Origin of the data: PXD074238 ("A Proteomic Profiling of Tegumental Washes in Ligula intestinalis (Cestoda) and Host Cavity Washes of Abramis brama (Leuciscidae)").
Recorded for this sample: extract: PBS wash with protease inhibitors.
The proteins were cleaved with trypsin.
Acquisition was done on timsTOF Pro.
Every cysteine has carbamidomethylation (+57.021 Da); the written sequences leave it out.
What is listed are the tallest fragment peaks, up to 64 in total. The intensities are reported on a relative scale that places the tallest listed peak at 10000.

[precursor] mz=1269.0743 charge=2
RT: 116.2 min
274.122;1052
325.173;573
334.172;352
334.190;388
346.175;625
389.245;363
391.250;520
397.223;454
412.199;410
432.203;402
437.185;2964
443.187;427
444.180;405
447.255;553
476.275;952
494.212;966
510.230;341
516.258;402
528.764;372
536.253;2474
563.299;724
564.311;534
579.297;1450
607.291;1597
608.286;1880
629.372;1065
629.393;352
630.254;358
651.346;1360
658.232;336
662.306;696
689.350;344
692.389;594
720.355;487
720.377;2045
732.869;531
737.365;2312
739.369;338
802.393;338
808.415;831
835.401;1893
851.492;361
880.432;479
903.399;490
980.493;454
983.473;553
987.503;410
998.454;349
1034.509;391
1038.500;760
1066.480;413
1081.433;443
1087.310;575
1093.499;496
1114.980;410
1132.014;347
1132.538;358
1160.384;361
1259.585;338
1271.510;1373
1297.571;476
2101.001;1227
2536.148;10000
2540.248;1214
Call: LCYVALDFEQEMGTAASSSSLEK isolated at M+1 (prob. 45%); else LCYVALDFEQ(+0.98)EMGTAASSSSLEK (prob. 10%)
Matched peaks for the first candidate: 389.245: y3, 476.275: y4, 563.299: y5, 737.365: y7, 808.415: y8, 980.493: y10, 1297.571: y13, 1132.014: y21++, 274.122: b2, 437.185: b3, 536.253: b4, 607.291: b5, 720.377: b6, 835.401: b7, 720.355: y7-NH3, 1093.499: b9-H2O, 579.297: a5, 1259.585: precursor-H2O++, 2536.148: precursor